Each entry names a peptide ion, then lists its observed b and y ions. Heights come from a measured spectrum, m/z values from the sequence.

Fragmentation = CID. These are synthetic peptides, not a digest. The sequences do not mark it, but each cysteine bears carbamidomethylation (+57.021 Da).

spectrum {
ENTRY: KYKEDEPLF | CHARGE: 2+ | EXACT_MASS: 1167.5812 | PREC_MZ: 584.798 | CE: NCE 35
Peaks
> 279.170 (rel. int. 7) y2
> 292.166 (rel. int. 3) b2
> 376.223 (rel. int. 17) y3
> 420.261 (rel. int. 4) b3
> 445.716 (rel. int. 6) b7(2+)
> 502.258 (rel. int. 100) b8(2+)
> 505.266 (rel. int. 6) y4
> 549.303 (rel. int. 2) b4
> 664.330 (rel. int. 17) b5
> 749.335 (rel. int. 1) y6
> 793.373 (rel. int. 32) b6
> 877.430 (rel. int. 6) y7
> 890.425 (rel. int. 3) b7
> 1003.509 (rel. int. 9) b8
> 1040.494 (rel. int. 15) y8
}

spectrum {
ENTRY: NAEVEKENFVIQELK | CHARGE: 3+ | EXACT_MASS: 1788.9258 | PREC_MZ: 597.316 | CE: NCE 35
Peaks
> 186.087 (rel. int. 7) b2
> 260.197 (rel. int. 2) y2
> 315.130 (rel. int. 12) b3
> 365.229 (rel. int. 4) y6(2+)
> 389.239 (rel. int. 2) y3
> 414.198 (rel. int. 5) b4
> 438.763 (rel. int. 2) y7(2+)
> 457.714 (rel. int. 3) b8(2+)
> 517.298 (rel. int. 13) y4
> 531.249 (rel. int. 22) b9(2+)
> 543.241 (rel. int. 4) b5
> 580.783 (rel. int. 13) b10(2+)
> 624.353 (rel. int. 4) y10(2+)
> 630.382 (rel. int. 33) y5
> 637.325 (rel. int. 4) b11(2+)
> 688.875 (rel. int. 14) y11(2+)
> 701.354 (rel. int. 1) b12(2+)
> 729.451 (rel. int. 21) y6
> 738.409 (rel. int. 61) y12(2+)
> 765.875 (rel. int. 5) b13(2+)
> 800.378 (rel. int. 1) b7
> 802.930 (rel. int. 100) y13(2+)
> 822.417 (rel. int. 4) b14(2+)
> 838.449 (rel. int. 4) y14(2+)
> 876.519 (rel. int. 3) y7
> 914.421 (rel. int. 3) b8
> 1061.490 (rel. int. 5) b9
> 1160.558 (rel. int. 2) b10
}

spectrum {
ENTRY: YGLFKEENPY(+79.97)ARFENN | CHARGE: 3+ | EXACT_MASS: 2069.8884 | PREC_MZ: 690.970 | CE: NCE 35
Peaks
> 221.092 (rel. int. 5) b2
> 247.104 (rel. int. 2) y2
> 334.176 (rel. int. 8) b3
> 376.146 (rel. int. 11) y3
> 481.245 (rel. int. 4) b4
> 491.237 (rel. int. 5) b8(2+)
> 523.215 (rel. int. 4) y4
> 545.721 (rel. int. 100) y8(2+)
> 602.743 (rel. int. 14) y9(2+)
> 609.340 (rel. int. 4) b5
> 661.279 (rel. int. 22) b10(2+)
> 667.264 (rel. int. 8) y10(2+)
> 679.316 (rel. int. 17) y5
> 731.785 (rel. int. 4) y11(2+)
> 738.382 (rel. int. 5) b6
> 750.353 (rel. int. 14) y6
> 774.848 (rel. int. 5) b12(2+)
> 795.833 (rel. int. 34) y12(2+)
> 848.382 (rel. int. 3) b13(2+)
> 867.425 (rel. int. 7) b7
> 869.367 (rel. int. 87) y13(2+)
> 912.903 (rel. int. 7) b14(2+)
> 925.909 (rel. int. 17) y14(2+)
> 954.420 (rel. int. 18) y15(2+)
> 969.925 (rel. int. 31) b15(2+)
> 981.468 (rel. int. 47) b8
> 993.383 (rel. int. 3) y7
> 1090.435 (rel. int. 6) y8
}

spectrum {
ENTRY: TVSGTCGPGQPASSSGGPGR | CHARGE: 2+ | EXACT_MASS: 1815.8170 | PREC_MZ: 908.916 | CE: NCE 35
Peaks
> 329.193 (rel. int. 6) y3
> 386.215 (rel. int. 3) y4
> 436.715 (rel. int. 1) y10(2+)
> 443.236 (rel. int. 4) y5
> 500.744 (rel. int. 2) y11(2+)
> 529.255 (rel. int. 2) y12(2+)
> 530.268 (rel. int. 6) y6
> 577.781 (rel. int. 2) y13(2+)
> 606.255 (rel. int. 3) b6
> 617.300 (rel. int. 11) y7
> 663.277 (rel. int. 4) b7
> 686.307 (rel. int. 4) y15(2+)
> 704.332 (rel. int. 11) y8
> 736.831 (rel. int. 8) y16(2+)
> 760.329 (rel. int. 3) b8
> 765.342 (rel. int. 6) y17(2+)
> 775.369 (rel. int. 7) y9
> 808.858 (rel. int. 26) y18(2+)
> 817.351 (rel. int. 4) b9
> 858.392 (rel. int. 3) y19(2+)
> 872.422 (rel. int. 100) y10
> 945.409 (rel. int. 24) b10
> 1000.481 (rel. int. 8) y11
> 1113.499 (rel. int. 9) b12
> 1154.555 (rel. int. 19) y13
> 1200.531 (rel. int. 4) b13
> 1211.576 (rel. int. 22) y14
> 1287.563 (rel. int. 3) b14
> 1371.607 (rel. int. 6) y15
> 1374.595 (rel. int. 2) b15
> 1431.617 (rel. int. 4) b16
> 1488.638 (rel. int. 3) b17
> 1616.708 (rel. int. 2) y18
}

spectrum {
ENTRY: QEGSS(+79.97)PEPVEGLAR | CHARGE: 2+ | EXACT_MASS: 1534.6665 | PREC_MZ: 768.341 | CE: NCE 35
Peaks
> 246.156 (rel. int. 5) y2
> 258.108 (rel. int. 3) b2
> 315.130 (rel. int. 2) b3
> 359.240 (rel. int. 1) y3
> 371.216 (rel. int. 2) y7(2+)
> 416.262 (rel. int. 27) y4
> 435.738 (rel. int. 14) y8(2+)
> 484.264 (rel. int. 3) y9(2+)
> 545.304 (rel. int. 25) y5
> 567.763 (rel. int. 3) y10(2+)
> 569.160 (rel. int. 2) b5
> 611.279 (rel. int. 2) y11(2+)
> 639.790 (rel. int. 10) y12(2+)
> 644.373 (rel. int. 6) y6
> 704.311 (rel. int. 4) y13(2+)
> 741.425 (rel. int. 100) y7
> 795.256 (rel. int. 2) b7
> 870.468 (rel. int. 3) y8
> 967.521 (rel. int. 46) y9
> 991.377 (rel. int. 2) b9
> 1120.419 (rel. int. 2) b10
> 1134.519 (rel. int. 4) y10
> 1177.441 (rel. int. 2) b11
> 1221.551 (rel. int. 2) y11
> 1278.573 (rel. int. 6) y12
> 1290.525 (rel. int. 1) b12
> 1361.562 (rel. int. 2) b13
}

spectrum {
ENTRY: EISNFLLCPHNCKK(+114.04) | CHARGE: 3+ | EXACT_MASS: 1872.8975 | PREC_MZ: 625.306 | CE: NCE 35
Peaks
> 243.134 (rel. int. 5) b2
> 261.156 (rel. int. 2) y1
> 400.695 (rel. int. 14) y5(2+)
> 449.222 (rel. int. 27) y6(2+)
> 529.237 (rel. int. 100) y7(2+)
> 585.779 (rel. int. 95) y8(2+)
> 591.277 (rel. int. 6) b5
> 606.298 (rel. int. 10) b10(2+)
> 642.321 (rel. int. 67) y9(2+)
> 663.324 (rel. int. 2) y4
> 704.361 (rel. int. 4) b6
> 715.855 (rel. int. 34) y10(2+)
> 743.334 (rel. int. 2) b12(2+)
> 772.877 (rel. int. 13) y11(2+)
> 800.383 (rel. int. 9) y5
> 807.382 (rel. int. 1) b13(2+)
> 816.393 (rel. int. 59) y12(2+)
> 817.445 (rel. int. 12) b7
> 897.436 (rel. int. 1) y6
}

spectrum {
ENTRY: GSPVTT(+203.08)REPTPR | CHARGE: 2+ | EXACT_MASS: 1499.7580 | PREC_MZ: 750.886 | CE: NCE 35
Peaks
> 272.172 (rel. int. 6) y2
> 470.272 (rel. int. 100) y4
> 530.275 (rel. int. 2) y7(2+)
> 580.799 (rel. int. 9) y8(2+)
> 599.315 (rel. int. 10) y5
> 678.859 (rel. int. 19) y10(2+)
> 722.376 (rel. int. 2) y11(2+)
> 902.458 (rel. int. 3) b7
> 1031.500 (rel. int. 100) b8
> 1160.591 (rel. int. 1) y8
> 1229.601 (rel. int. 4) b10
> 1326.654 (rel. int. 3) b11
}

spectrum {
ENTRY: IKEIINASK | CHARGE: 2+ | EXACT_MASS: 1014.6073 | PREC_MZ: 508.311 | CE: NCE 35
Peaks
> 147.113 (rel. int. 2) y1
> 234.145 (rel. int. 2) y2
> 242.186 (rel. int. 17) b2
> 242.660 (rel. int. 2) b4(2+)
> 305.182 (rel. int. 2) y3
> 371.229 (rel. int. 12) b3
> 419.225 (rel. int. 7) y4
> 451.769 (rel. int. 35) y8(2+)
> 484.313 (rel. int. 9) b4
> 532.309 (rel. int. 15) y5
> 597.397 (rel. int. 6) b5
> 645.393 (rel. int. 23) y6
> 711.440 (rel. int. 1) b6
> 774.436 (rel. int. 100) y7
> 782.477 (rel. int. 2) b7
> 869.509 (rel. int. 4) b8
> 902.531 (rel. int. 3) y8
}